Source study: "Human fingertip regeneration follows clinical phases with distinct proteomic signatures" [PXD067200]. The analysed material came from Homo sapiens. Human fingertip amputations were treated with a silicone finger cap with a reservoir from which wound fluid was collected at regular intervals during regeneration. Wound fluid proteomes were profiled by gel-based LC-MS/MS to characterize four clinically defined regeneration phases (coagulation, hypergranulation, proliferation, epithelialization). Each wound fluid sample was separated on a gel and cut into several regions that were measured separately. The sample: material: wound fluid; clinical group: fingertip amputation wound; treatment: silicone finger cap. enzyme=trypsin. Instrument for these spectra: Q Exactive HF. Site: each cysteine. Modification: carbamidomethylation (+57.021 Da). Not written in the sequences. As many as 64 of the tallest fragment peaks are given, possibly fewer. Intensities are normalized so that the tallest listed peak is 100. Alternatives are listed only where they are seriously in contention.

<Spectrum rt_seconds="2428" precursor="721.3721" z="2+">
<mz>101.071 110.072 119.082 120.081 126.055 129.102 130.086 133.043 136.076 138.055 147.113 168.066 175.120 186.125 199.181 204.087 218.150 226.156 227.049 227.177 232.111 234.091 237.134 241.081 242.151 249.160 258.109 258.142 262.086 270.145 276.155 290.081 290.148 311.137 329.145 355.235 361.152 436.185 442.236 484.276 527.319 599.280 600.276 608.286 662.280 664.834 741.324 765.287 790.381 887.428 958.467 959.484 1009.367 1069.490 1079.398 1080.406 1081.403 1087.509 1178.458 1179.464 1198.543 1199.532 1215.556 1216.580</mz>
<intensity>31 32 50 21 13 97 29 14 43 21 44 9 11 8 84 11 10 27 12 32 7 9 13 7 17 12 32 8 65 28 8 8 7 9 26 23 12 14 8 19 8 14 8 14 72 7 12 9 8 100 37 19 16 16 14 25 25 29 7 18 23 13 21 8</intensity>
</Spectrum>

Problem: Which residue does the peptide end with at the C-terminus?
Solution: It is lysine (K).

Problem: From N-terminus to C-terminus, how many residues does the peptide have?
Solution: The peptide has 12 residues.

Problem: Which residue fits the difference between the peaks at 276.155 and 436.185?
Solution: They sit 160.030 apart, and that matches cysteine (C) with carbamidomethylation (residue mass 160.031).

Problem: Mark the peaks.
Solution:
y7	887.428
y1-18	129.102
a2	199.181
y5	662.280
EC-28 internal	262.086
y1	147.113
y8	958.467
b2	227.177
QE internal	258.109
imm. Q	101.071
y1-17	130.086
y9	1087.509
PK internal	226.156
QEA internal	329.145
y10-17	1198.543
b3	355.235
y10	1215.556
b4	484.276
IQ internal	242.151
y9-18	1069.490
imm. C(cam)	133.043
y10-18^2	599.280
y10^2	608.286
y3	436.185
PKPECE internal	741.324
QEA-18 internal	311.137
EC internal	290.081
y6	790.381
y2-18	258.142
y2	276.155
y11^2	664.834

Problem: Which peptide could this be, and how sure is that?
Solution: {"LIQEAPKPECEK": "secure, 99%"}